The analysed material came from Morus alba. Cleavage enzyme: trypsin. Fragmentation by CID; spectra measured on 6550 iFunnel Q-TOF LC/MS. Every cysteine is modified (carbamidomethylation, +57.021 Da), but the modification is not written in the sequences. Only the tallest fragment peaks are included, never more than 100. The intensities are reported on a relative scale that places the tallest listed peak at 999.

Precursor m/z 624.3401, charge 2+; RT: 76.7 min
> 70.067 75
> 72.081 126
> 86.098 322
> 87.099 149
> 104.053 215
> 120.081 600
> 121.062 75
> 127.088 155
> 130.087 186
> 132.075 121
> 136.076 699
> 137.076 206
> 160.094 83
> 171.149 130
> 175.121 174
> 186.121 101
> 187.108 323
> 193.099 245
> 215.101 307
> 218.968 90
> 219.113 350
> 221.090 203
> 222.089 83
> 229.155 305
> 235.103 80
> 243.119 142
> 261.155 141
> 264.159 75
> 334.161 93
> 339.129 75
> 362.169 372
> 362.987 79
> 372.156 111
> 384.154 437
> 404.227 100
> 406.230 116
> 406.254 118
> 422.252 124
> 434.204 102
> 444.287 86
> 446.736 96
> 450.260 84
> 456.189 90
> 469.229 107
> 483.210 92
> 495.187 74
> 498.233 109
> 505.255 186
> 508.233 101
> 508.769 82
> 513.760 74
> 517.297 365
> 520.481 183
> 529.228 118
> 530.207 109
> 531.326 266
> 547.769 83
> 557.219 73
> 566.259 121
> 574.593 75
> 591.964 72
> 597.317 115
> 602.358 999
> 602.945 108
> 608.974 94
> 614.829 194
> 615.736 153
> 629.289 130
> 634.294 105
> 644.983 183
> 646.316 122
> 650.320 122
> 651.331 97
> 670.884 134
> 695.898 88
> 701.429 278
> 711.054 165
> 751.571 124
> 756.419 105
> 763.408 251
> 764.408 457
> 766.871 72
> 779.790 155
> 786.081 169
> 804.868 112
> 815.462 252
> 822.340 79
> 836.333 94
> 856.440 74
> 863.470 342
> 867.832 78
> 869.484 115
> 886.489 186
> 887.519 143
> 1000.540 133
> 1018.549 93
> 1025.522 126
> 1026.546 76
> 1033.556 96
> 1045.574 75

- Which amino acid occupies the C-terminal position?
  Arginine, written R.

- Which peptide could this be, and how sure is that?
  {"DVFANVASGVLR": "secure"}

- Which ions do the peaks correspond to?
  y1 175.12, y4 444.29, y5 531.33, y6 602.36, y7 701.43, y8 815.46, y9 886.49, y10 1033.56, y10++ 517.30, b2 215.10, b3 362.17, b6 646.32, y9-NH3 869.48, y10-NH3++ 508.77, b5-H2O 529.23, b6-NH3 629.29, a2 187.11, imm. V 72.08, imm. L/I 86.10, imm. F 120.08